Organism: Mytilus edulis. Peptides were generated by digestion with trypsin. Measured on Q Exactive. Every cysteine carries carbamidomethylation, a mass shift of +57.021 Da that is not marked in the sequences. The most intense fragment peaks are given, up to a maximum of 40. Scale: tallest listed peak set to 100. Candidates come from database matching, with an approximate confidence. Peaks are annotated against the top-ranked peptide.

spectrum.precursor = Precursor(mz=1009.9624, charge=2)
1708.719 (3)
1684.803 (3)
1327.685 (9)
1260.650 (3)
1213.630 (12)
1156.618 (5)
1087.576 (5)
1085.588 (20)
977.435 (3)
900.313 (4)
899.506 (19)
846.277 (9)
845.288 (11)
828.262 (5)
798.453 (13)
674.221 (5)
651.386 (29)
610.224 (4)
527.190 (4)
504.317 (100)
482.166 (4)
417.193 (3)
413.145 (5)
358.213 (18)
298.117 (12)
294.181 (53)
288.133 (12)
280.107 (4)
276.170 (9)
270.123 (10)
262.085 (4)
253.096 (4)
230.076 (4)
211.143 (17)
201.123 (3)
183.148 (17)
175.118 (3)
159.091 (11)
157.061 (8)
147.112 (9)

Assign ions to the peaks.
y1 = 147.11, W immonium = 159.09, internal-PI-CO = 183.15, internal-PI = 211.14, internal-DN = 230.08, internal-NM[Oxidation] = 262.09, y2-H2O = 276.17, a2 = 288.13, y2 = 294.18, b2-H2O = 298.12, internal-FPI = 358.21, b3-H2O = 413.15, y4 = 504.32, b4-H2O = 527.19, y5 = 651.39, b5-H2O = 674.22, y6 = 798.45, b7-H2O = 845.29, b7-NH3 = 846.28, y7 = 899.51, y8 = 1085.59, y9 = 1156.62, y10 = 1213.63, y11 = 1327.69, b14-NH3 = 1708.72

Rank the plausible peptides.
{"EWDNM[Oxidation]NGAWTFFPIFK": "high, 99%"}

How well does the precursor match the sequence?
Against the calculated m/z of 1009.9589, the error is +3.5 ppm.

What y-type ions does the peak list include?
y1, y2, y4, y5, y6, y7, y8, y9, y10 and y11.

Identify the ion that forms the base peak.
m/z 504.317, ion y4, the last 4 residues (PIFK), charge 1+.